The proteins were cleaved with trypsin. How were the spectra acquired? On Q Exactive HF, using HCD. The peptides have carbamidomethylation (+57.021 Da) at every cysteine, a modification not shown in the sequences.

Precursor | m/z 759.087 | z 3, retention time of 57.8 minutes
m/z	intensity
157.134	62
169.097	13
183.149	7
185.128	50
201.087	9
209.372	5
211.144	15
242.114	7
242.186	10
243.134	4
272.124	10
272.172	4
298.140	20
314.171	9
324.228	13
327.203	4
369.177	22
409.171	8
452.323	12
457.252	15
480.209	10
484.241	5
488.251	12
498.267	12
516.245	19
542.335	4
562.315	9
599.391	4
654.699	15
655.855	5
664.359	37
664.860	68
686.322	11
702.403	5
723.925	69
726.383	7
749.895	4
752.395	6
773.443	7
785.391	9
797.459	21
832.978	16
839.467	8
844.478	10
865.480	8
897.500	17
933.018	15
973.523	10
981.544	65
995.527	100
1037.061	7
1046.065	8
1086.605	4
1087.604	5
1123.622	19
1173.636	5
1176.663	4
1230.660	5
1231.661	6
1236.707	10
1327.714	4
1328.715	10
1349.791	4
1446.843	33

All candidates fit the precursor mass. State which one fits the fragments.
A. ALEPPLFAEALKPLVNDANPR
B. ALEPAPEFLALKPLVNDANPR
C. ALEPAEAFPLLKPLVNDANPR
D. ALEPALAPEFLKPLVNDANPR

(C)
In terms of matched b and y ions, the counts are 15 for A, 15 for B, 20 for C and 15 for D.

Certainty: very high
Annotation: 157.13 is a(2), 169.10 is int(PA), 183.15 is int(PL-CO), 185.13 is b(2), 201.09 is int(AE), 211.14 is int(PL), 242.19 is int(LK), 243.13 is int(LE), 272.12 is int(AEA), 272.17 is y(2), 298.14 is int(EPA), 314.17 is b(3), 324.23 is int(PLL), 327.20 is int(LVN), 369.18 is int(PAEA), 452.32 is int(PLLK), 457.25 is y(4), 498.27 is y(9)++, 516.25 is int(PAEAF), 562.32 is y(10)++, 654.70 is y(18)+++, 686.32 is y(6), 723.93 is y(13)++, 785.39 is y(7), 797.46 is y(14)++, 832.98 is y(15)++, 897.50 is y(16)++, 933.02 is y(17)++, 981.54 is y(18)++, 995.53 is y(9), 1037.06 is y(19)-H2O++, 1046.07 is y(19)++, 1123.62 is y(10), 1236.71 is y(11), 1349.79 is y(12), 1446.84 is y(13)